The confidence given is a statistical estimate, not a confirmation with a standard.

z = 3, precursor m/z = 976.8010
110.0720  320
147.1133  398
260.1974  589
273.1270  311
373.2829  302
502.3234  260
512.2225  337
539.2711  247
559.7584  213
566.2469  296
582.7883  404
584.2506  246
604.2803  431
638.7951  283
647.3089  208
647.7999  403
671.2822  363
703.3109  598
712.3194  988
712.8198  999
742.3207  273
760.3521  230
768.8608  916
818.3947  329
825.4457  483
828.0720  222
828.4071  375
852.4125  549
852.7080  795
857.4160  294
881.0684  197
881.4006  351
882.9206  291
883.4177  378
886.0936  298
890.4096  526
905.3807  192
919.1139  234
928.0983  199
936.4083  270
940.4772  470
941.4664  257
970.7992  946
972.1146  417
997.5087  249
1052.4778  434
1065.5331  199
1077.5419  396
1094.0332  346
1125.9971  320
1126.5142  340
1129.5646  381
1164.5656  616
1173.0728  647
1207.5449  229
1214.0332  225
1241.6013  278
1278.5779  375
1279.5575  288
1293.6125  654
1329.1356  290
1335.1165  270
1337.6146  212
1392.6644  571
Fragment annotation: 147.1133 y1+ +K, 260.1974 y2+ +I, 373.2829 y3+ +I, 502.3234 y4+ +E, 825.4457 y7+ +GHE, 940.4772 y8+ +D, 1077.5419 y9+ +H, 539.2711 y9++, 1164.5656 y10+ +S, 582.7883 y10++, 1293.6125 y11+ +E, 647.3089 y11++, 1392.6644 y12+ +V, 1065.5331 y19++, 1094.0332 y20++ +G, 1129.5646 y21++ +A, 1173.0728 y22++ +S, 1241.6013 y23++ +H, 886.0936 y25+++ +SS, 919.1139 y26+++ +V, 273.1270 b2+ +(+42.01)-MV, 584.2506 b5+ +SSH, 671.2822 b6+ +S, 742.3207 b7+ +A, 936.4083 b9+ +GH, 512.2225 b10++ +S, 1207.5449 b12+ +LA, 604.2803 b12++, 647.7999 b13++ +S, 712.3194 b14++ +E, 768.8608 b15++ +L, 818.3947 b16++ +V, 882.9206 b17++ +E, 1052.4778 b20++ +SHD, 1214.0332 b23++ +GHE, 1335.1165 b25++ +EI, 852.4125 y15-H2O++, 566.2469 b5-H2O+, 559.7584 b11-H2O++, 638.7951 b13-H2O++, 703.3109 b14-H2O++, 970.7992 precursor-H2O+++, 110.0720 immonium H, 712.8198 b14++ iso1, 883.4177 b17++ iso1
Hits:
* (+42.01)-MVSSHSAGHSLASELVESHDGHEEIIK	almost certain, 99%
PTMs: acetylation on the N-terminus
Precursor mass error: +3.1 ppm
Matched intensity: 75%
Backbone bonds with an ion: 22 of 26
Protein match: Tuftelin (TUFT1, Q9NNX1)
Protein positions: 53-79
Taxon: Homo sapiens
Precursor neutral mass: 2927.381 Da

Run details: The sample material stems from Homo sapiens. The peptide ions were fragmented by HCD.